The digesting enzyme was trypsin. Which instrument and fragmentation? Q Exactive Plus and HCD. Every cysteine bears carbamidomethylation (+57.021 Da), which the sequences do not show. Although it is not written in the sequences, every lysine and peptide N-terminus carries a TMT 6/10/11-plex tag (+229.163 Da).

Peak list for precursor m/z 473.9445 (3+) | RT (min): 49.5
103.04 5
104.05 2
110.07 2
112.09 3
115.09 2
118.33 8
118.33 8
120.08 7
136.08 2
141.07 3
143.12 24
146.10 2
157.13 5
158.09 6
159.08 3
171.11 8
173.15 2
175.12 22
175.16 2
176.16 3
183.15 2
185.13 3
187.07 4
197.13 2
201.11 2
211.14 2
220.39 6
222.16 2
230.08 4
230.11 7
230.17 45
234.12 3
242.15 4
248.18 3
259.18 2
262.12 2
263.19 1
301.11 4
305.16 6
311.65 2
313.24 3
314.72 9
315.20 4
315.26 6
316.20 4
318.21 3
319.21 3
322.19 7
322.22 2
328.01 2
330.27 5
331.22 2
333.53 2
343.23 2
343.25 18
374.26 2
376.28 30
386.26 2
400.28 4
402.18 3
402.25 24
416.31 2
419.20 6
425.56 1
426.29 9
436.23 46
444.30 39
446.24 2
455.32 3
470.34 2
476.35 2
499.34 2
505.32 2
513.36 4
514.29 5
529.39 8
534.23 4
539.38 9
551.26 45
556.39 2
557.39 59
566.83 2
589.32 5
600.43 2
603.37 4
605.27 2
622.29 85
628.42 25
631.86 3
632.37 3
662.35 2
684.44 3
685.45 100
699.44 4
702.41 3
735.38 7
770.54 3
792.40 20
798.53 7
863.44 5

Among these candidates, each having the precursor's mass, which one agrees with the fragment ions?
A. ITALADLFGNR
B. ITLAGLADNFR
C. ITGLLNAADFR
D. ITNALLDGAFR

Option: B; peptide: ITLAGLADNFR. b and y ions matched in the spectrum: 5 for A, 15 for B, 4 for C and 4 for D.

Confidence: 0.99
Peak identities: y1 +R at 175.12, y2 +F at 322.19, y3 +N at 436.23, y4 +D at 551.26, y5 +A at 622.29, y5²⁺ at 311.65, y6 +L at 735.38, y7 +G at 792.40, y8 +A at 863.44, b1 +I at 343.25, b2 +T at 444.30, b3 +L at 557.39, b4 +A at 628.42, b5 +G at 685.45, b6 +L at 798.53, y1-NH3 at 158.09, y2-NH3 at 305.16, y3-NH3 at 419.20, y4-NH3 at 534.23, y5-NH3 at 605.27, b2-H2O at 426.29, b3-H2O at 539.38, a1 at 315.26, a2 at 416.31, a3 at 529.39, a4 at 600.43, a6 at 770.54, int(GL-CO) at 143.12, int(LA-CO) at 157.13, int(AD-CO) at 159.08, int(GL) at 171.11, int(LA) at 185.13, int(AD) at 187.07, int(DN) at 230.08, int(NF-CO) at 234.12, int(LAG) at 242.15, int(NF) at 262.12, int(ADN) at 301.11, immonium R-NH3 at 112.09, immonium F at 120.08, tag ion at 230.17